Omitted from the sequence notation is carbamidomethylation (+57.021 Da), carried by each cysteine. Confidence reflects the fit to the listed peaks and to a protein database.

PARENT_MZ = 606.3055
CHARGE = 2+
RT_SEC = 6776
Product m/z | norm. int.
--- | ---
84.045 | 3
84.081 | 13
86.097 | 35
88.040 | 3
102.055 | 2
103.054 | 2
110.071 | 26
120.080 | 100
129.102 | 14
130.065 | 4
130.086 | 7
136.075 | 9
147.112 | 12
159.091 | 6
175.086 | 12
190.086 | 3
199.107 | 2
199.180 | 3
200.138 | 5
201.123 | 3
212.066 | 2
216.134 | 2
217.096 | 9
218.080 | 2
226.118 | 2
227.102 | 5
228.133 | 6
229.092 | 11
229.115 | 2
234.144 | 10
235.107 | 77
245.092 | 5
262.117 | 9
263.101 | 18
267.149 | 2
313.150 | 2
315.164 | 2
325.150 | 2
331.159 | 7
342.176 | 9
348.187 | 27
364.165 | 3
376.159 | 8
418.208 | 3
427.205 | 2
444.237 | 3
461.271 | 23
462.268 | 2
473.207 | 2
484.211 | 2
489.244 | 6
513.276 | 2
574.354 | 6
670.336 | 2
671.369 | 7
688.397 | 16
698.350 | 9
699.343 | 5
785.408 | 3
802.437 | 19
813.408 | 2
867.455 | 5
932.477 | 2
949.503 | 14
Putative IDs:
* DFFNNIINSK | 0.99
PTMs: none
Molecular formula: C55H82N14O17
Calculated mass: 1210.5982 Da
Share of listed intensity explained: 77%
Order not shown by the fragments: D1-F2
Interpreted peaks:
  84.081 imm. K-NH3
  86.097 imm. L/I
  88.040 a1+
  120.080 imm. F
  129.102 y1-H2O+
  130.086 y1-NH3+
  147.112 y1+
  200.138 NI-CO internal
  216.134 y2-H2O+
  228.133 NI internal
  229.092 NN internal
  234.144 y2+
  235.107 a2+
  245.092 b2-H2O+
  262.117 FN internal
  263.101 b2+
  315.164 INS internal
  331.159 y3-NH3+
  342.176 NNI internal
  348.187 y3+
  376.159 FNN internal
  461.271 y4+
  489.244 FNNI internal
  574.354 y5+
  671.369 y6-NH3+
  688.397 y6+
  785.408 y7-NH3+
  802.437 y7+
  932.477 y8-NH3+
  949.503 y8+

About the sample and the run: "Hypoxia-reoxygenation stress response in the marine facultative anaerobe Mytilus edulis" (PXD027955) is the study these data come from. The biological material was derived from Mytilus edulis. The proteins were cleaved with trypsin. The measurements were made on Q Exactive.